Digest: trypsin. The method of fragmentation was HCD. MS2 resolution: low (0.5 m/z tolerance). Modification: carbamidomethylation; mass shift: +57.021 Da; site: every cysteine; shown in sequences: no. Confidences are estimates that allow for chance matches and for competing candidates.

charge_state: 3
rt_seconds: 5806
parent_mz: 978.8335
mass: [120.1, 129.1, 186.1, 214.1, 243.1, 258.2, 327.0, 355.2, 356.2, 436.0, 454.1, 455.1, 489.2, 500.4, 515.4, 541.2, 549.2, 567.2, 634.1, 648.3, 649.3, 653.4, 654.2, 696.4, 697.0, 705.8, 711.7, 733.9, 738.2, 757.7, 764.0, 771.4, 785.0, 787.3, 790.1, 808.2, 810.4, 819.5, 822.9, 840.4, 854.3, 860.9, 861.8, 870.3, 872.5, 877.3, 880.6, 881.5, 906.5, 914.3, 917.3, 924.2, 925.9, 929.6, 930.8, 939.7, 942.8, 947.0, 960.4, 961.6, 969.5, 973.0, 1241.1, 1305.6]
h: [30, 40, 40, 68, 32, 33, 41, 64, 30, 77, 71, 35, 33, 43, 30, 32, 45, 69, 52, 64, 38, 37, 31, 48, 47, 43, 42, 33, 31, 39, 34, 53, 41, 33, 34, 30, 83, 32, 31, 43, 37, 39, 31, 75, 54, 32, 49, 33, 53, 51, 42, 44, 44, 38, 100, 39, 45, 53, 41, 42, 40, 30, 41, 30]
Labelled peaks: y7 (648.3); y9 +SH (872.5); y14 (1305.6); y15++ +S (697.0); y18++ +SSL (840.4); y19++ +F (914.3); y28+++ (930.8); b4 (355.2); b6 +VL (567.2); b8 +KD (810.4); b15++ (771.4); a3 (214.1); b5 or b9++ (454.1); Imm-F (120.1)
Best match: GSPLVLKDPSLFSSLSASSTSSHGSSAAQK as its M+1 isotope [moderate]